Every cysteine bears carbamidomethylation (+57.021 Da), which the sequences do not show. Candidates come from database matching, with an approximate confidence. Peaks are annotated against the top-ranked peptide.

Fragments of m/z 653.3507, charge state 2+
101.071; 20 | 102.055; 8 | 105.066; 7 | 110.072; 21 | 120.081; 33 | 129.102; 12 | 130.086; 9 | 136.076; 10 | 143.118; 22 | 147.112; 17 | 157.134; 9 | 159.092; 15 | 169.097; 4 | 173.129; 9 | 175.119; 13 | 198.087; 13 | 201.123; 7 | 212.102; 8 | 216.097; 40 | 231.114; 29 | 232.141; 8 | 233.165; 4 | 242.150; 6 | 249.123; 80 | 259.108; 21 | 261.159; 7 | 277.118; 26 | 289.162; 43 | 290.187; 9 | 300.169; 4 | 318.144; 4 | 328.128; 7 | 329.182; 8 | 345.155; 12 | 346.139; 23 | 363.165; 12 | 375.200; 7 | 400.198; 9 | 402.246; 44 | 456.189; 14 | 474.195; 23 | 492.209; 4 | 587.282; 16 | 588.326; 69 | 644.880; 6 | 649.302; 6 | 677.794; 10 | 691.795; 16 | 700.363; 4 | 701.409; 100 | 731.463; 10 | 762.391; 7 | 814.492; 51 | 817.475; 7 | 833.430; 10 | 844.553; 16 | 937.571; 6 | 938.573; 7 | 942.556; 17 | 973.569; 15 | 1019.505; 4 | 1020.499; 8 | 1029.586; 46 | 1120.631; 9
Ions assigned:
imm. Q 101.071
a1 102.055
imm. F 120.081
imm. W 159.092
y1 175.119
internal-SQ-18 198.087
internal-SQ 216.097
y2 232.141
internal-QI 242.150
a2 249.123
b2-18 259.108
b2 277.118
y3 289.162
internal-LW 300.169
internal-SQI 329.182
internal-FSQ-18 345.155
b3-18 346.139
internal-FSQ 363.165
y4 402.246
b4-18 474.195
b4 492.209
b5-18 587.282
y5 588.326
b6-18 700.363
y6 701.409
y7 814.492
y8 942.556
y9 1029.586
Possible peptides:
- EFSQILWIGGR - 0.99
Modifications: none
Formula: C61H92N16O16
Monoisotopic mass: 1304.6877 Da
Precursor error: -0.7 ppm
Explained intensity: 68%
Backbone bonds with an ion: 9 of 10
Protein match: ATP-dependent RNA helicase DDX55 (DDX55, Q8NHQ9)
Residues: 111-121
Protein's organism: Homo sapiens
Order taken from the database: E1-F2

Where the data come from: The analysed material came from Homo sapiens. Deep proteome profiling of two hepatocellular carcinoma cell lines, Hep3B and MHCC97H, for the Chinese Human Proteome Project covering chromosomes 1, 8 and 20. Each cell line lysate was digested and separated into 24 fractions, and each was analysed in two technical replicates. Recorded for this sample: run type: fraction series; strain: Hep3B; material: cells; health: hepatocellular carcinoma; method: Q Exactive, data-dependent LC-MS/MS; fraction: fraction 16. For these spectra the fragmentation method was HCD.